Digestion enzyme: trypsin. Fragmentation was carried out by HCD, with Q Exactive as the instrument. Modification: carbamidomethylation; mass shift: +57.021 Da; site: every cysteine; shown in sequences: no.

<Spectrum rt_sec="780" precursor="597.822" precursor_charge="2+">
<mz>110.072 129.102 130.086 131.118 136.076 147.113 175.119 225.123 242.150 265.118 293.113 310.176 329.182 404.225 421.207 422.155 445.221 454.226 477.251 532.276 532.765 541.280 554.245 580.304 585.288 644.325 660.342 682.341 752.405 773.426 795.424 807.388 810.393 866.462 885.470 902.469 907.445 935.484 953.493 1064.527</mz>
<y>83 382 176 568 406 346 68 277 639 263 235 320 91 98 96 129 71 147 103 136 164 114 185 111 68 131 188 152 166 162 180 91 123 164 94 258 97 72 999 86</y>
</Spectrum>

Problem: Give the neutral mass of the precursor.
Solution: (m/z − 1.00728) × 2 = 1193.629 Da.

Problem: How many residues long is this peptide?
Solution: Number of residues: 10.

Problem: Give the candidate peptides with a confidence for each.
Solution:
- LQSALKDEYK [99%]

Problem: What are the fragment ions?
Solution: y1 (147.113), y2 (310.176), y4 (554.245), y5 (682.341), y6 (795.424), y7 (866.462), y8 (953.493), y8²⁺ (477.251), y9²⁺ (541.280), b2 (242.150), b3 (329.182), b8 (885.470), y1-H2O (129.102), y1-NH3 (130.086), y3-H2O (421.207), y8-H2O (935.484), y9-NH3 (1064.527), y9-H2O²⁺ (532.276), y9-NH3²⁺ (532.765), b2-NH3 (225.123), int(EY-CO) (265.118), int(EY) (293.113), imm. Y (136.076)

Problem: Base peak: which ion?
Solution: The m/z 953.493 peak is y8, meaning the last 8 residues (SALKDEYK), charge 1+.

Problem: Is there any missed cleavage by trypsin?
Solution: The missed-cleavage count is 1, with no cut after K6.